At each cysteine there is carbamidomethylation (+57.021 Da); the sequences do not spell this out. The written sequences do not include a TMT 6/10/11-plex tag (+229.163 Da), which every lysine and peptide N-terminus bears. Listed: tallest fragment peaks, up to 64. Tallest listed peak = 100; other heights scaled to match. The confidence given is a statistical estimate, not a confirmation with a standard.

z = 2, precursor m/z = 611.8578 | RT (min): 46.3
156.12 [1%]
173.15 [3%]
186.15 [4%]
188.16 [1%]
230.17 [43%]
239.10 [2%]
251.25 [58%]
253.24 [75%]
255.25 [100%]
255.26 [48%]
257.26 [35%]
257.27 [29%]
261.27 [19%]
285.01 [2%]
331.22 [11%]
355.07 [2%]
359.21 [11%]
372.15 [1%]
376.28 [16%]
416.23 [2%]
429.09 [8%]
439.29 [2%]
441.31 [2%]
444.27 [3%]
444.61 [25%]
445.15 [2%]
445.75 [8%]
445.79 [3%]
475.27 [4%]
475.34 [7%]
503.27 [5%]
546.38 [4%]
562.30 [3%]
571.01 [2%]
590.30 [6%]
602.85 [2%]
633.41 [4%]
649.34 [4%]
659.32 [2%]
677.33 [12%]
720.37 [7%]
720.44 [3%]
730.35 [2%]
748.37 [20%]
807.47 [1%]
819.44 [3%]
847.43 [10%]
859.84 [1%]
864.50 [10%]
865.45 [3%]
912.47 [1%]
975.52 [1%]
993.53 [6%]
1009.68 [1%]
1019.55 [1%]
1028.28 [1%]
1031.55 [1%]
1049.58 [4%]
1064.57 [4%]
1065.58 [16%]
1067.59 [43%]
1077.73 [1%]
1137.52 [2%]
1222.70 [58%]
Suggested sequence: EGSSSAVK
Match probability: 0.99
Modifications: only the fixed ones
Chemical formula: C46[13C]8H93N11[15N]2O18
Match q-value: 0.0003
Observed mass: 1221.701 Da
Order taken from the database: none
Peak assignments: 230.17 (intact tag), 331.22 (a1+), 359.21 (b1+), 376.28 (y1+), 416.23 (b2+), 475.27 (a3+), 475.34 (y2+), 503.27 (b3+), 546.38 (y3+), 562.30 (a4+), 590.30 (b4+), 602.85 (precursor-H2O++), 633.41 (y4+), 649.34 (a5+), 659.32 (b5-H2O+), 677.33 (b5+), 720.37 (a6+), 720.44 (y5+), 730.35 (b6-H2O+), 748.37 (b6+), 807.47 (y6+), 819.44 (a7+), 847.43 (b7+), 864.50 (y7+), 1222.70 (precursor+)

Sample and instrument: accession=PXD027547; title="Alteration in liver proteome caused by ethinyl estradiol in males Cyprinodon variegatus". Sample origin: Cyprinodon variegatus. Recorded for this sample: run type: fraction series; material: liver; sex: male; TMT mix: 5 ethinyl estradiol 100 ng/L pools and 5 solvent control (DMSO) pools; time: 7 days exposure. The digest was prepared with trypsin. MS/MS acquired on LTQ Orbitrap Elite.